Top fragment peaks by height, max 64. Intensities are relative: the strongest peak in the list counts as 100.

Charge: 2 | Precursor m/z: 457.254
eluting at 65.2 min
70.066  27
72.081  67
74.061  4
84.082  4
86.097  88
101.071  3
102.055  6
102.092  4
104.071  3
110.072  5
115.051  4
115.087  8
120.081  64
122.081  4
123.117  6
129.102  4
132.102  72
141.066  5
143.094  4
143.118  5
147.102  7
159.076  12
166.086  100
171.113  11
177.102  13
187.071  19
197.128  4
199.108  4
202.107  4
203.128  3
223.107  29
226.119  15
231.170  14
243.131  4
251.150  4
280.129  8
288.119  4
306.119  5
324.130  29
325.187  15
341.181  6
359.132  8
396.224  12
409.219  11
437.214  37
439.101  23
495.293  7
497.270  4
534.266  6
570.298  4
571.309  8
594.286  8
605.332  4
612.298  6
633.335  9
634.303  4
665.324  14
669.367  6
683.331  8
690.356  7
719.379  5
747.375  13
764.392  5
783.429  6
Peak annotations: y1 (132.102), y2 (231.170), b2 (187.071), b3 (288.119), b6 (612.298), b7 (683.331), b6-H2O (594.286), b7-H2O (665.324), b8-H2O (764.392), a2 (159.076), int. PQV (325.187), int. PQVA (396.224), int. PQVAV (495.293), imm P (70.066), imm V (72.081), imm T (74.061), imm L/I (86.097), imm Q (101.071), imm E (102.055)
Peptide candidates:
#1 GETPQVAVI - fairly high
Elemental formula: C40H68N10O14
Monoisotopic mass: 912.4916 Da
From protein: Eukaryotic translation initiation factor 4 gamma 1 (EIF4G1, Q04637)
Location: 221-229
Species: Homo sapiens
Further peaks fit a co-eluting peptide: GEHLPVGGF (2+), giving y1 (166.086), y2 (223.107), y3 (280.129), b3 (324.130), b4 (437.214), b5 (534.266), b6 (633.335), b7 (690.356), b8 (747.375)

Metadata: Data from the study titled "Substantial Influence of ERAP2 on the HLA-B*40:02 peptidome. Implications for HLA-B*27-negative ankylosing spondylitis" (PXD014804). Derived from Homo sapiens. Sample details: strain: HMy2.C1R transfected with HLA-B*40:02; material: B lymphoblastoid cells; extract: HLA class I-bound peptides (W6/32 immunoaffinity, acid elution). There was no protease digestion in this experiment. Instrument: Q Exactive, HCD.